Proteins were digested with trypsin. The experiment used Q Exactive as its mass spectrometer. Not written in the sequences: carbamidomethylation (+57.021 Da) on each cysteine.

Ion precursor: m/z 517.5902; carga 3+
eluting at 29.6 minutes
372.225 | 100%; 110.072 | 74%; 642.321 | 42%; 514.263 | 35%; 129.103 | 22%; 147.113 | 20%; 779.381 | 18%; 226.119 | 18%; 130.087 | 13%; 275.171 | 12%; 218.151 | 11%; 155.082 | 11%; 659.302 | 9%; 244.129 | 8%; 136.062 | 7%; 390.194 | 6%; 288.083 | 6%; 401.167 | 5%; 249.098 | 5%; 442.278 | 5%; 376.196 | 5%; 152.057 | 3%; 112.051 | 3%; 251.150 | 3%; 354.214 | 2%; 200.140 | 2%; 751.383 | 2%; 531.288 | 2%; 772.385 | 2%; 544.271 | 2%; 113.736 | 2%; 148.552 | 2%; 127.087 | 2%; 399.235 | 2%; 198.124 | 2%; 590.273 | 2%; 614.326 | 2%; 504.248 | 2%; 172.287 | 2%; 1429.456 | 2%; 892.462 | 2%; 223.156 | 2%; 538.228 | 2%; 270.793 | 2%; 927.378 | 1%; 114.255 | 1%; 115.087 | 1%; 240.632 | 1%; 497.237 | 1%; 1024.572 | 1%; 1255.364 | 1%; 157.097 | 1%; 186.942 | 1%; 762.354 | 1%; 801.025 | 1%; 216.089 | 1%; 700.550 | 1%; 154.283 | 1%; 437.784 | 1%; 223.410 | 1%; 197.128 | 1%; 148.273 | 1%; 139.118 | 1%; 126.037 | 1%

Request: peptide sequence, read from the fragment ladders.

The precursor ion at m/z 517.5902 carries charge 3+, so its neutral mass is 1549.749 Da.

Starting from water plus a proton (19.018), the y series reads from the C-terminus:
y1 147.113: +128.095 = K
y2 218.151: +71.038 = A
y3 275.171: +57.020 = G
y4 372.225: +97.054 = P
y6 544.271: +172.046 = a gap consistent with D + G
y7 659.302: +115.031 = tentatively D
y8 772.385: +113.083 = L/I
Subtracting the last y ion from MH+: 778.37 = an unassigned stretch

b ladder as read from the N-terminus, with a proton (1.007) as the base:
b? 399.235: +398.228 = an unassigned stretch
b? 514.263: +115.028 = D
b? 642.321: +128.058 = Q
b? 779.381: +137.060 = H
b? 892.462: +113.081 = L/I

That gives <398.228>DQHL<115.031><172.046>PGAK; these steps do not settle the rest. Mass does not tell L from I, so L stands for either.

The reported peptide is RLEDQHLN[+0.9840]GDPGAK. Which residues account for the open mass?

398.228 Da is RLE, whose residues add up to 398.228.
115.031 Da is N[+0.9840], whose residues add up to 115.027.
172.046 Da is GD, whose residues add up to 172.048.
The peptide's calculated mass is 1549.748 Da.

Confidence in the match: very strong, 99%
Ion assignments: 110.07 imm. H | 127.09 b2-NH3++ | 129.10 y1-H2O | 130.09 y1-NH3 | 147.11 y1 | 155.08 internal PG | 200.14 y2-H2O | 218.15 y2 | 223.16 internal HL-CO | 226.12 internal PGA | 244.13 y5++ | 251.15 internal HL | 275.17 y3 | 288.08 internal N[+0.9840]GD | 354.21 y4-H2O | 372.23 y4 | 390.19 b6++ | 399.24 b3 | 401.17 internal LN[+0.9840]GD | 497.24 b4-NH3 | 504.25 b8++ | 514.26 b4 | 544.27 y6 | 590.27 b10++ | 614.33 a5 | 642.32 b5 | 659.30 y7 | 751.38 a6 | 762.35 b6-NH3 | 772.39 y8 | 779.38 b6 | 892.46 b7